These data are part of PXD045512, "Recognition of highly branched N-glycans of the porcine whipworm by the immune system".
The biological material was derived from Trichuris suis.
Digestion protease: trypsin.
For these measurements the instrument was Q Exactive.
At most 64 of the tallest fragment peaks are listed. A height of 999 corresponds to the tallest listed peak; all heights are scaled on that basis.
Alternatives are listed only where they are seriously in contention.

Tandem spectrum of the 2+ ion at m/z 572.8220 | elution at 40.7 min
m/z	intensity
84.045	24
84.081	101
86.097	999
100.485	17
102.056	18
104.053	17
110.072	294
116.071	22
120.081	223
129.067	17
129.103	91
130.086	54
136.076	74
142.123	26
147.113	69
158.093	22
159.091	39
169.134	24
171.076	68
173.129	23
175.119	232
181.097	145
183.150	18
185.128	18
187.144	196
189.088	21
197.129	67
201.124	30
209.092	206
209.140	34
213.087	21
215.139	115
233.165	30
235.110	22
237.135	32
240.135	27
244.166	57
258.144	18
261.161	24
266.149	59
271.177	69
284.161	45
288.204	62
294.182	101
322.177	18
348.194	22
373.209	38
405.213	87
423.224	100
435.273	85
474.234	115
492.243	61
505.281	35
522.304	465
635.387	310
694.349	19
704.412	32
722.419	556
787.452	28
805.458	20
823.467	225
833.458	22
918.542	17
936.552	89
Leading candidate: (-17.03)-QPLTSISFIR
Confidence: 99%
Mods: cyclisation to pyroglutamate on the N-terminus | Elemental formula: C53H85N13O15 | Explained intensity: 77% | Bond coverage: 8 of 9 | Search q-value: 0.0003 | Organism: Trichuris suis | Measured neutral mass: 1143.629 Da
Peak labels:
  84.05 a_1
  86.10 immonium L/I
  120.08 immonium F
  158.09 y_1-NH3
  171.08 TS-H2O internal
  173.13 SI-CO internal
  175.12 y_1
  181.10 a_2
  187.14 LT-CO internal
  189.09 TS internal
  197.13 LT-H2O internal
  201.12 SI internal
  209.09 b_2
  215.14 LT internal
  233.17 FI-CO internal
  235.11 SF internal
  261.16 FI internal
  271.18 y_2-NH3
  288.20 y_2
  294.18 a_3
  322.18 b_3
  348.19 ISF internal
  405.21 b_4-H2O
  423.22 b_4
  435.27 y_3
  492.24 b_5-H2O
  505.28 y_4-NH3
  522.30 y_4
  635.39 y_5
  704.41 y_6-H2O
  722.42 y_6
  805.46 y_7-H2O
  823.47 y_7
  918.54 y_8-H2O
  936.55 y_8